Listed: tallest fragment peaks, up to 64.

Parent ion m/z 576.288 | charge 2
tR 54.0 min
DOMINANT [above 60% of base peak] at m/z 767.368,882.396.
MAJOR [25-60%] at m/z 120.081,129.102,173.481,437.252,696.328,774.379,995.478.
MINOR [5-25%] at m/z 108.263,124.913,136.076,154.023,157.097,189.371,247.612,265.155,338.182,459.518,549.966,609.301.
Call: GVLDASGDYRV
Match confidence: high
Modified residues: none | Theoretical neutral mass: 1150.5619 Da | Share of listed intensity explained: 64% | Bond coverage: 6 of 10 | Taxon: Homo sapiens | Order not shown by the fragments: G1-V2, G7-D8, Y9-V11
Fragment assignments: 129.102 (a2), 136.076 (imm Y), 157.097 (b2), 437.252 (y3), 609.301 (y5), 696.328 (y6), 767.368 (y7), 882.396 (y8), 995.478 (y9)

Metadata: The sample under study is from Homo sapiens. Recorded for this sample: run type: fraction series; strain: SK-N-MC expressing HLA-A*02:01; material: cells; health: Ewing sarcoma; treatment: untreated; extract: HLA class I peptides (bb7.2 immunoprecipitation); fraction: 7. Measurement was carried out with no protease digestion. Recorded on Orbitrap Fusion.